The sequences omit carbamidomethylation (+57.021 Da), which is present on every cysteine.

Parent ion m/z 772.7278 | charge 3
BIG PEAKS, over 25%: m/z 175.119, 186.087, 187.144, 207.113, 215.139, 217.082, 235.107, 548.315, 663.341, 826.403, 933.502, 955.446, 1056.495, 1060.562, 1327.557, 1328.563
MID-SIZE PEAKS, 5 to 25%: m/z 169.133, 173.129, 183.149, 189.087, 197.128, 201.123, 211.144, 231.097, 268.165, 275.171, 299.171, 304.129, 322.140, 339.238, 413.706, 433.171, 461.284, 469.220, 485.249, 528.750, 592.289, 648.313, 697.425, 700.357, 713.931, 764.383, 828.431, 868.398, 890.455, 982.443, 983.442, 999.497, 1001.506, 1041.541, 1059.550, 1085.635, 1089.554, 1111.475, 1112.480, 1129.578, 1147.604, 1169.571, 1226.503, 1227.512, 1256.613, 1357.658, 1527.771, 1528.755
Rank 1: YASEPLKGLTSLTEYDSGKTR
P(correct): 0.99
Modifications: none
Molecular formula: C101H162N26O36
Calculated monoisotopic mass: 2315.1645 Da
Mass error: -1.3 ppm
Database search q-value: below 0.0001
Order not fixed by the main ion series: Y1-A2, P5-L6, G8-L9, G18-T20
Peak identities:
m/z 173.129: int SL-CO
m/z 175.119: y1
m/z 183.149: int PL-CO
m/z 187.144: int LT-CO
m/z 189.087: int TS
m/z 197.128: int LT-H2O
m/z 201.123: int SL
m/z 207.113: a2
m/z 211.144: int PL
m/z 215.139: int LT
m/z 217.082: int SE
m/z 231.097: int TE
m/z 235.107: b2
m/z 304.129: b3-H2O
m/z 322.140: b3
m/z 339.238: int PLK
m/z 413.706: y7 2+
m/z 433.171: b4-H2O
m/z 461.284: y4
m/z 469.220: y8-H2O 2+
m/z 528.750: y9 2+
m/z 548.315: y5
m/z 663.341: y6
m/z 764.383: y14 2+
m/z 826.403: y7
m/z 828.431: y15 2+
m/z 933.502: y17 2+
m/z 955.446: y8
m/z 1041.541: y19 2+
m/z 1056.495: y9
m/z 1060.562: b10
m/z 1129.578: b11-H2O
m/z 1147.604: b11
m/z 1169.571: y10
m/z 1256.613: y11
m/z 1357.658: y12
m/z 1527.771: y14

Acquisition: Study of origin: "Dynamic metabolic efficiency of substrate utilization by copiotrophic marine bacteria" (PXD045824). The study covers Alteromonas macleodii and Ruegeria pomeroyi DSS-3. Experimental condition: strain: DSS-3; material: cells; medium: glucose + acetate. Proteolytic enzyme: trypsin. The measurements were made on Orbitrap Fusion.